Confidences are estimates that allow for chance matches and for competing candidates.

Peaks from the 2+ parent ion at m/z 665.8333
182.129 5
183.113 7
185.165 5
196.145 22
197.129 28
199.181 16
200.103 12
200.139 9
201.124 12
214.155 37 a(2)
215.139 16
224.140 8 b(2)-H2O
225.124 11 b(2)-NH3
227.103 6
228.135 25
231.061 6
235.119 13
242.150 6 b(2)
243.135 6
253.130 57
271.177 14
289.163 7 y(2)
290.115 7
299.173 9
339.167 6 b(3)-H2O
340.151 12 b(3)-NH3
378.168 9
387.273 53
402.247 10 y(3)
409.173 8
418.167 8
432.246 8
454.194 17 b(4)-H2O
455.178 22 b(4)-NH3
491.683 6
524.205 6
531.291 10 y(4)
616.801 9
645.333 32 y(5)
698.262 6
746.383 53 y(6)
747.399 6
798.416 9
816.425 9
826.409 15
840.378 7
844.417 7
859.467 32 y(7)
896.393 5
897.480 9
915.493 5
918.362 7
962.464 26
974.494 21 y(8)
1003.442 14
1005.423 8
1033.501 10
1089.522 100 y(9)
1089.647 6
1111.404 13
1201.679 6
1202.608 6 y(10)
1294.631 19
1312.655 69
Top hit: QIDDLTNELNR
Confidence: 99%
Competing matches: none
Theoretical neutral mass: 1329.6525 Da
Error: -0.3 ppm
Bond coverage: 9 of 10
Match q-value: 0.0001
Protein: Protein SGM1 (SGM1, P47166)
Measured neutral mass: 1329.652 Da
Residues whose order the peaks leave open: N10-R11

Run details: In terms of species, the sample is from Saccharomyces cerevisiae. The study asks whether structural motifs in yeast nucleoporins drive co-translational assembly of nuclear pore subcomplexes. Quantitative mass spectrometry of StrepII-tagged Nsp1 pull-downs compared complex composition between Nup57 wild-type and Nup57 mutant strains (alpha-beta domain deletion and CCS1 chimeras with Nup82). Experimental condition: material: affinity pull-down eluate. The sample was digested using trypsin. The experiment used Orbitrap Fusion Lumos as its mass spectrometer. Fragment peaks have been charge-reduced to 1+ wherever their charge could be determined.